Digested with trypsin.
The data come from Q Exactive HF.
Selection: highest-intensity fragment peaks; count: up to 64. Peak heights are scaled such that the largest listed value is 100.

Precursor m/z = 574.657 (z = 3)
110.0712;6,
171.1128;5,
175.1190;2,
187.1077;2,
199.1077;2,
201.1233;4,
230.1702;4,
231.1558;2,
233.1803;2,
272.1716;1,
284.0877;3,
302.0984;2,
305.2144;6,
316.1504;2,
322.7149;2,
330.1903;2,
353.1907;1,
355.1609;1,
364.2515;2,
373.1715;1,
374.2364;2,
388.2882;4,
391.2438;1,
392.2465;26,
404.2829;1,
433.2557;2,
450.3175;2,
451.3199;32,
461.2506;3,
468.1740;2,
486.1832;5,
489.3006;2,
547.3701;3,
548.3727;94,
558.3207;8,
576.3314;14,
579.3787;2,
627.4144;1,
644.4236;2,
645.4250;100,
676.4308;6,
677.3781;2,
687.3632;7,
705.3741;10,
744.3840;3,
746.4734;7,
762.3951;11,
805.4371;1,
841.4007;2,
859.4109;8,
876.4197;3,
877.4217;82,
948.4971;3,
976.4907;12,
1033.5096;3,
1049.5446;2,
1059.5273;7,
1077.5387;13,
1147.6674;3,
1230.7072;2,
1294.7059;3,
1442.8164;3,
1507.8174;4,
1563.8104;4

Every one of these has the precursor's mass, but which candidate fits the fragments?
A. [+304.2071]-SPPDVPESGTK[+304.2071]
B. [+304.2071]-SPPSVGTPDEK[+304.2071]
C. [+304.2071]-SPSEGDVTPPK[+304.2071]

(C)

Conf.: 99%
Ions assigned:
* 645.43 = y3
* 548.37 = y2
* 877.42 = b6
* 451.32 = y1
* 392.25 = b1
* 576.33 = b3
* 1077.54 = b8
* 976.49 = b7
* 762.40 = b5
* 705.37 = b4
* 558.32 = b3-H2O
* 859.41 = b6-H2O
* 687.36 = b4-H2O
* 1059.53 = b8-H2O
* 746.47 = y4
* 305.21 = intact tag
* 486.18 = int. PSEGD
* 171.11 = int. TP-CO
* 201.12 = int. VT
* 284.09 = int. EGD-H2O
* 744.38 = b5-H2O
* 948.50 = a7
* 199.11 = int. TP
* 302.10 = int. EGD
* 677.38 = a4
* 316.15 = int. DVT
* 489.30 = b2
* 364.25 = a1
* 1049.54 = a8
* 627.41 = y3-H2O
* 373.17 = int. GDVT